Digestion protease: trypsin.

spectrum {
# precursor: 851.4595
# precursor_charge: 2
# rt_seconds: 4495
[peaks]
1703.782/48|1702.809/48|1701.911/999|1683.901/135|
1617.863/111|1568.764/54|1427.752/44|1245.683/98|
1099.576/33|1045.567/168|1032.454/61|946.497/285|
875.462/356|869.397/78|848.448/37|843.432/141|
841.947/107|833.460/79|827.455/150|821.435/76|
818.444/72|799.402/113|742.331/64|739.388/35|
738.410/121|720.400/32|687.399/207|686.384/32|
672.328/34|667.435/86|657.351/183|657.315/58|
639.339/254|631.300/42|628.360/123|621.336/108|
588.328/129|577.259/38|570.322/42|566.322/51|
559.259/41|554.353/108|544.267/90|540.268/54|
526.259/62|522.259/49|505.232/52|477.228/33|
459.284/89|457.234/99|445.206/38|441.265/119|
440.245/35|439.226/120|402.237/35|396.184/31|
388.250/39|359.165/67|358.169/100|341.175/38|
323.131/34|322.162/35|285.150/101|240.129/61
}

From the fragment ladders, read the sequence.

The 2+ precursor at m/z 851.4595 corresponds to a neutral mass of 1700.904 Da.

The y ladder begins at 19.018 (water plus a proton) and is read from the C-terminus:
y(n) 388.250: +369.232 = an unresolved gap
y(n) 459.284: +71.034 = A
y(n) 588.328: +129.044 = E
y(n) 687.399: +99.071 = V
y(n) 818.444: +131.045 = M
y(n) 875.462: +57.018 = G
y(n) 946.497: +71.035 = A
y(n) 1045.567: +99.070 = V
y(n) 1245.683: +200.116 = a gap, perhaps L/I + S, or T + V
Taking the last y ion from MH+ leaves 456.23 = an unresolved gap

b ions, from the N-terminus, starting at a proton (1.007):
b(n) 358.169: +357.162 = an unresolved gap
b(n) 457.234: +99.065 = V
b(n) 544.267: +87.033 = S
b(n) 657.351: +113.084 = L/I
b(n) 827.455: +170.104 = a gap, perhaps A + V, or G + L/I
b(n) 1427.752: +600.297 = an unresolved gap
The gap from the last b ion to the whole peptide (MH+, less water) is 256.15, which corresponds to a gap, perhaps K + Q

From b 1427.752, y 388.250 and the neutral mass: 113.08 = L/I

Together the steps give <gap 357.162>VSLVAGMVEAL<gap 256.15>, with each open stretch written as its mass. L = Leu or Ile.

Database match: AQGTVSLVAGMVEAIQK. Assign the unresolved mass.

357.162 Da is AQGT, whose residues add up to 357.165.
256.15 Da is QK, whose residues add up to 256.154.
Total: 1700.913 Da calculated, 1700.904 Da from the precursor.

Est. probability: 0.99
Fragment matches: {"y3": 388.250, "y4": 459.284, "y5": 588.328, "y6": 687.399, "y7": 818.444, "y8": 875.462, "y9": 946.497, "y10": 1045.567, "y12": 1245.683, "b4": 358.169, "b5": 457.234, "b6": 544.267, "b7": 657.351, "b9": 827.455, "b15": 1427.752, "y5-H2O": 570.322, "b5-H2O": 439.226, "b6-H2O": 526.259, "b7-H2O": 639.339, "b8-H2O": 738.410, "b8-NH3": 739.388, "precursor": 1701.911}
Looks chimeric with: LIVDLIYQSGFAGM[Oxidation]R [z=2] - b4 441.265, b5 554.353, b6 667.435, y9 1032.454